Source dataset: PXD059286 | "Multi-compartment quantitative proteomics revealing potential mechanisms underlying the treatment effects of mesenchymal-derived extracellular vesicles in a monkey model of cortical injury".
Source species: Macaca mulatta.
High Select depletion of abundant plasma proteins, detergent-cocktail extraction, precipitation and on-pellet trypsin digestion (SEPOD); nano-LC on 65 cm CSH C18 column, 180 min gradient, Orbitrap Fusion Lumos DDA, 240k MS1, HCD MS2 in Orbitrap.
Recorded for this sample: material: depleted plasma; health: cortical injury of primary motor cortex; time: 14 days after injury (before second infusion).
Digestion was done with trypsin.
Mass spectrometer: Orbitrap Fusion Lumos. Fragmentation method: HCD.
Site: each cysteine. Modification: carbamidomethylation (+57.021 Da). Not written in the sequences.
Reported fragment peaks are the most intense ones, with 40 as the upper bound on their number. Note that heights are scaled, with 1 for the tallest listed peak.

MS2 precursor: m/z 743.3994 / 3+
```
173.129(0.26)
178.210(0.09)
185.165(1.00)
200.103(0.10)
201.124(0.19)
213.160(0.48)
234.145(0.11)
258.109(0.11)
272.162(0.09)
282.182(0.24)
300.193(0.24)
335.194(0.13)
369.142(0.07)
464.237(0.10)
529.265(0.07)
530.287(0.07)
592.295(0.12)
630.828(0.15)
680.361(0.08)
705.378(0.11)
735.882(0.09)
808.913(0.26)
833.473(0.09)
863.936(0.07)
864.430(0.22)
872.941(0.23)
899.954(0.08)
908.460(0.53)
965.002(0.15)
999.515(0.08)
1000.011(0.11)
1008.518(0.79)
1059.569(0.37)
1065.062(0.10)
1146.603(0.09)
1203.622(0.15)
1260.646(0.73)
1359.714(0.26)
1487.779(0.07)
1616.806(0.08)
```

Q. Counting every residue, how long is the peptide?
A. Peptide length = 21 residues.

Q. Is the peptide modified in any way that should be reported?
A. Nope.

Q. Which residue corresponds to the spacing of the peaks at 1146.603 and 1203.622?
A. Here the gap is 57.019, a match for glycine (G) with its residue mass of 57.021.

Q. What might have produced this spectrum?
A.
- VLSLAQEQVGGSPEKLQETSK - 99%

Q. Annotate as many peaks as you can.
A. 234.145 y2, 335.194 y3, 464.237 y4, 592.295 y5, 705.378 y6, 833.473 y7, 1059.569 y9, 530.287 y9^2, 1146.603 y10, 1203.622 y11, 1260.646 y12, 630.828 y12^2, 1359.714 y13, 680.361 y13^2, 1487.779 y14, 1616.806 y15, 808.913 y15^2, 872.941 y16^2, 908.460 y17^2, 965.002 y18^2, 1008.518 y19^2, 1065.062 y20^2, 213.160 b2, 300.193 b3, 735.882 y14-NH3^2, 863.936 y16-H2O^2, 864.430 y16-NH3^2, 899.954 y17-NH3^2, 999.515 y19-H2O^2, 1000.011 y19-NH3^2, 282.182 b3-H2O, 185.165 a2, 173.129 internal LS-CO, 200.103 internal AQ, 201.124 internal LS, 258.109 internal QE, 272.162 internal SLA

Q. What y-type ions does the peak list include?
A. y2, y3, y4, y5, y6, y7, y9, y10, y11, y12, y13, y14, y15, y16, y17, y18, y19 and y20.

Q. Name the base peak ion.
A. Identity of m/z 185.165: a2 - the first 2 residues (VL), charge 1+, minus CO.